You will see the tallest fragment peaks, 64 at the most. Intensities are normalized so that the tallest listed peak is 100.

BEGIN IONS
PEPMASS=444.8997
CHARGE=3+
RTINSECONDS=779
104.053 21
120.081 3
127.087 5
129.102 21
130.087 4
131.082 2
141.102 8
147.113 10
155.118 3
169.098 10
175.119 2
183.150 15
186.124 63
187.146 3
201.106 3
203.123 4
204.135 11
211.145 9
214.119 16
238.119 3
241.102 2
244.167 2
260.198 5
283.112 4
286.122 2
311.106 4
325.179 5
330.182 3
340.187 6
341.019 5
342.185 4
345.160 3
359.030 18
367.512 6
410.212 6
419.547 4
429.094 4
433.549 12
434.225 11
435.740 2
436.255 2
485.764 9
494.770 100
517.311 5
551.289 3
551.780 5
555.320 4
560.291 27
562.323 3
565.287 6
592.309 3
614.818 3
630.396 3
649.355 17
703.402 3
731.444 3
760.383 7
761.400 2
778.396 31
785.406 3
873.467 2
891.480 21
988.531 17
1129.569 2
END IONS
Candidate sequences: {"NVMPLESKTEGK": "99%"}
Calculated mass: 1331.6755 Da
Intensity explained: 75%
Protein: Methyl-coenzyme M reductase operon protein C (mcrC, Q6LWZ7)
Order taken from the database: N1-V2, T9-E10
Ions assigned: M immonium 104.053 | y_1-H2O 129.102 | y_1-NH3 130.087 | y_1 147.113 | internal-PL-CO 183.150 | a_2 186.124 | y_2 204.135 | internal-PL 211.145 | b_2 214.119 | y_6^2 325.179 | y_9^3 330.182 | internal-PLE 340.187 | internal-MPL 342.185 | b_3 345.160 | y_4 434.225 | y_9-H2O^2 485.764 | y_9^2 494.770 | y_10-H2O^2 551.289 | y_10-NH3^2 551.780 | y_10^2 560.291 | y_5 562.323 | b_10^2 565.287 | y_6 649.355 | y_7-H2O 760.383 | y_7 778.396 | y_8-H2O 873.467 | y_8 891.480 | y_9 988.531 | b_10 1129.569

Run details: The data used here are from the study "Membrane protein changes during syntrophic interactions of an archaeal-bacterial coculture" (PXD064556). Species in the dataset: Nitratidesulfovibrio vulgaris str. Hildenborough and Methanococcus maripaludis S2. Sample details: treatment: monoculture; material: whole cells; medium: CCMA medium, anaerobic, 37 °C; time: stationary phase. Enzyme: trypsin. Instrument: Orbitrap Exploris 480, HCD.